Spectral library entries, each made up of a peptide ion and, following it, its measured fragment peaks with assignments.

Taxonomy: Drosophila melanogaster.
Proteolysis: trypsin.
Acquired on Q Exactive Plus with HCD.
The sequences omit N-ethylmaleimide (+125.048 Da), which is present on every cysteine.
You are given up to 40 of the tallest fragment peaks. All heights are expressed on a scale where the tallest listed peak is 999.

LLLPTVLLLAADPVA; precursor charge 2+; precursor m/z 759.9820
(109.065, 78)
(111.081, 143)
(113.060, 181)
(115.076, 140)
(120.081, 180)
(121.102, 102)
(123.081, 400)
(131.070, 94)
(136.076, 96)
(137.096, 93)
(139.076, 119)
(141.091, 85)
(157.086, 79)
(169.134, 370) (internal-PV-CO)
(185.165, 85) (internal-VL-CO)
(197.129, 433) (internal-PV)
(199.181, 192) (a2)
(213.160, 88) (internal-VL)
(215.139, 109)
(227.175, 559) (b2)
(229.155, 85)
(243.134, 102)
(286.176, 999) (y3)
(299.062, 84)
(312.156, 130) (internal-DPV)
(340.260, 139) (b3)
(401.203, 189) (y4)
(411.260, 105) (internal-LPTV)
(496.296, 105)
(506.334, 82)
(524.343, 178) (internal-PTVLL)
(543.278, 128) (y6)
(619.417, 117) (b6-H2O)
(637.428, 370) (b6)
(656.359, 80) (y7)
(732.504, 86) (b7-H2O)
(750.512, 265) (b7)
(863.597, 254) (b8)
(894.529, 168)
(934.635, 78)
Confidence: 0.99

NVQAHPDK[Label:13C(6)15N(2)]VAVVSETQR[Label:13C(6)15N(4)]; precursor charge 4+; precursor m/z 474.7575
(137.117, 121)
(141.102, 112)
(143.118, 127) (internal-VA-CO)
(169.097, 118)
(171.113, 128) (internal-VA)
(173.129, 71)
(185.128, 168) (y1)
(186.088, 112)
(186.124, 525) (a2)
(199.144, 104) (internal-VV)
(200.140, 91)
(209.104, 67) (internal-AH)
(214.119, 130) (b2)
(242.160, 69)
(257.161, 275)
(285.156, 108)
(313.186, 97) (y2)
(402.224, 92)
(414.234, 398) (y3)
(455.255, 91)
(458.261, 133)
(460.221, 235)
(495.268, 85) (y13^3+)
(531.259, 330)
(543.276, 288) (y4)
(555.632, 84)
(567.833, 81) (y10^2+)
(597.833, 206)
(612.298, 96) (y5-H2O)
(630.309, 999) (y5)
(662.300, 557)
(664.298, 85)
(673.874, 129) (y12^2+)
(729.378, 407) (y6)
(751.349, 82)
(778.361, 159)
(782.915, 88)
(828.445, 126) (y7)
(849.398, 72)
(899.483, 129) (y8)
Confidence: 0.99